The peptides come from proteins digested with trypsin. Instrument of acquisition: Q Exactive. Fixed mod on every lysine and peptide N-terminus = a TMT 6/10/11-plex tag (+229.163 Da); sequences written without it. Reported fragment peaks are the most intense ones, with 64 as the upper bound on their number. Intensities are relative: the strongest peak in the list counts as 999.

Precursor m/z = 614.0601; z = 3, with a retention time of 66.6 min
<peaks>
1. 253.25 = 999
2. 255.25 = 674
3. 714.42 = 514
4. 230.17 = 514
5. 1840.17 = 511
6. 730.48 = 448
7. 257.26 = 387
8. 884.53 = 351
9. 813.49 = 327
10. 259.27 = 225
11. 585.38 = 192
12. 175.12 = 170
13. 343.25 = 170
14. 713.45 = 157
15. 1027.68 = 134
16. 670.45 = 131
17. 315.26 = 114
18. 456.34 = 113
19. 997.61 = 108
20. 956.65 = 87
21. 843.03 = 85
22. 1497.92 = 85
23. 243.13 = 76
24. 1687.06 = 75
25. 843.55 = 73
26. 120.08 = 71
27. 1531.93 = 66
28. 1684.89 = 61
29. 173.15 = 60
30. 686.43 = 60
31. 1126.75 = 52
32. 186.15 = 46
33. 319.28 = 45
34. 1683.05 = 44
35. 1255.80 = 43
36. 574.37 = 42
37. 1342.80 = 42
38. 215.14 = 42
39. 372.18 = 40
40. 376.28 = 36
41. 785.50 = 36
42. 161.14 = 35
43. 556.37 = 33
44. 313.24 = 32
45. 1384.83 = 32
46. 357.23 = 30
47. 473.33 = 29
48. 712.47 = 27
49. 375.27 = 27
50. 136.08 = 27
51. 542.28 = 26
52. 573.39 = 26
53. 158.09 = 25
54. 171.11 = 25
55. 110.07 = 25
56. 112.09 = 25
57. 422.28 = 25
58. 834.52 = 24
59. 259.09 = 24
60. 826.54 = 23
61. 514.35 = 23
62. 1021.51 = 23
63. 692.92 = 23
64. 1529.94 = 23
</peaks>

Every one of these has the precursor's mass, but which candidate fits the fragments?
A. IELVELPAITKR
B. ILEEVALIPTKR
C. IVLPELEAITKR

ILEEVALIPTKR, option B. Compare the matched b and y ions: 8 for A, 19 for B and 3 for C.

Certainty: 99%
Fragment ions: 175.12 (y(1)), 730.48 (y(4)), 843.55 (y(5)), 422.28 (y(5)^2), 956.65 (y(6)), 1027.68 (y(7)), 514.35 (y(7)^2), 1126.75 (y(8)), 1255.80 (y(9)), 1384.83 (y(10)), 692.92 (y(10)^2), 1497.92 (y(11)), 343.25 (b(1)), 456.34 (b(2)), 585.38 (b(3)), 714.42 (b(4)), 813.49 (b(5)), 884.53 (b(6)), 997.61 (b(7)), 158.09 (y(1)-NH3), 712.47 (y(4)-H2O), 713.45 (y(4)-NH3), 357.23 (y(4)-NH3^2), 826.54 (y(5)-NH3), 315.26 (a(1)), 686.43 (a(4)), 785.50 (a(5)), 1840.17 (precursor), 171.11 (int VA), 215.14 (int LE-CO), 243.13 (int LE), 259.09 (int EE), 372.18 (int LEE), 556.37 (int PTK), 112.09 (immonium R-NH3), 230.17 (tag ion)